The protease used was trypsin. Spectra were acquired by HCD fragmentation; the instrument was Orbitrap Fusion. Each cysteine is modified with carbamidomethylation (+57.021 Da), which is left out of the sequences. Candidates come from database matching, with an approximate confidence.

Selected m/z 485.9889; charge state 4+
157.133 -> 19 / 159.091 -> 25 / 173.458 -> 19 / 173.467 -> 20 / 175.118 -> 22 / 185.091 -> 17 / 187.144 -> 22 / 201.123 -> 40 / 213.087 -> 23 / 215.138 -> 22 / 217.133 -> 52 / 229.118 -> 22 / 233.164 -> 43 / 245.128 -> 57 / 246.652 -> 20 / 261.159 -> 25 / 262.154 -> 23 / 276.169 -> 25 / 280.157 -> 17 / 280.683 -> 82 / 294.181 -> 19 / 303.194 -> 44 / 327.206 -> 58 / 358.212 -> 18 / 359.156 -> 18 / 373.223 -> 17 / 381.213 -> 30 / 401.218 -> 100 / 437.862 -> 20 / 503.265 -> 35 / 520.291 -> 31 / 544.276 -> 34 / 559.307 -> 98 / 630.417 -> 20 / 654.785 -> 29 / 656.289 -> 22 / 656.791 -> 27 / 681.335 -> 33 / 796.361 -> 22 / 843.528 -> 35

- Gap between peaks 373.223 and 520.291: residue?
  Gap 147.068: phenylalanine (F), residue mass 147.068.

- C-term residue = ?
  That is lysine (K).

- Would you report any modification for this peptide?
  No.

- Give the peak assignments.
  y2 294.181
y3 381.213
y4 544.276
y5 681.335
y6 796.361
y10 2+ 654.785
b2 276.169
b3 373.223
b4 520.291
b4-NH3 503.265
internal PFI 358.212
immonium W 159.091

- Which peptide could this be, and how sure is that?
  FKPFIPDNWDHYSFK (very strong)

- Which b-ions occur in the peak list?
  b2, b3 and b4.